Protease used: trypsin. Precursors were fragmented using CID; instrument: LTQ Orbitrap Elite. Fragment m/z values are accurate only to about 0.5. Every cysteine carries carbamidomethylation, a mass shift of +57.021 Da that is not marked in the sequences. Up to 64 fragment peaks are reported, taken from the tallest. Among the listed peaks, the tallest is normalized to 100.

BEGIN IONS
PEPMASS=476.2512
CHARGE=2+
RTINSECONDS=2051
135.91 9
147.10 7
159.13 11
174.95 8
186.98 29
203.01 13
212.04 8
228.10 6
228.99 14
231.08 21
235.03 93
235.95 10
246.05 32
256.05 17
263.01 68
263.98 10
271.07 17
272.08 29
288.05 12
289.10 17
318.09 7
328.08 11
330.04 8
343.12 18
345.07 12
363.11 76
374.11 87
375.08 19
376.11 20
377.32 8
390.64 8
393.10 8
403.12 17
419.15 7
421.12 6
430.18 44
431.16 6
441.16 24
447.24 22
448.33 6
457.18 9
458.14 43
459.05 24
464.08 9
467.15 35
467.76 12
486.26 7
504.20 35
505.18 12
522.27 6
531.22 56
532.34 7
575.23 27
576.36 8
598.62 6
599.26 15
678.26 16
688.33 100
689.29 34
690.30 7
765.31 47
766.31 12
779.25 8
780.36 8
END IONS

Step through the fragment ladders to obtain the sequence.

The 2+ precursor ion, m/z 476.2512, has neutral mass 950.488 Da.

y series | from C-terminus | start H2O + H+ (19.018):
y1 174.95: +155.93 = R
y2 272.08: +97.13 = P
y3 343.12: +71.04 = A
y4 430.18: +87.06 = S
y5 531.22: +101.04 = T
y6 678.26: +147.04 = F
y7 765.31: +87.05 = S
The last y ion falls 186.19 short of MH+, which corresponds to a gap that may be W, or A + D, or E + G, or S + V (this step gives no order)

b series read N-terminus first; origin at a proton (1.007):
b? 186.98: +185.97 = a gap that may be W, or A + D, or E + G, or S + V (this step gives no order)
b? 421.12: +234.14 = a gap that may be A + Y, or F + S, or H + P, or M(+15.99) + S (this step gives no order)
b? 522.27: +101.15 = T

Putting the steps together: (185.97 Da)SFTSAPR. This is not a full sequence.

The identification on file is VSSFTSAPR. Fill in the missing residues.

185.97: VS, 186.100 by calculation
The peptide's calculated mass is 950.482 Da.

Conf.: 0.99
Labelled peaks: 174.95 [y_1], 272.08 [y_2], 343.12 [y_3], 430.18 [y_4], 531.22 [y_5], 678.26 [y_6], 765.31 [y_7], 186.98 [b_2], 421.12 [b_4], 522.27 [b_5], 256.05 [b_3-H2O], 403.12 [b_4-H2O], 504.20 [b_5-H2O], 159.13 [a_2], 246.05 [a_3], 393.10 [a_4], 467.15 [precursor-H2O++], 431.16 [y_4 13C], 505.18 [b_5-H2O 13C], 532.34 [y_5 13C], 766.31 [y_7 13C]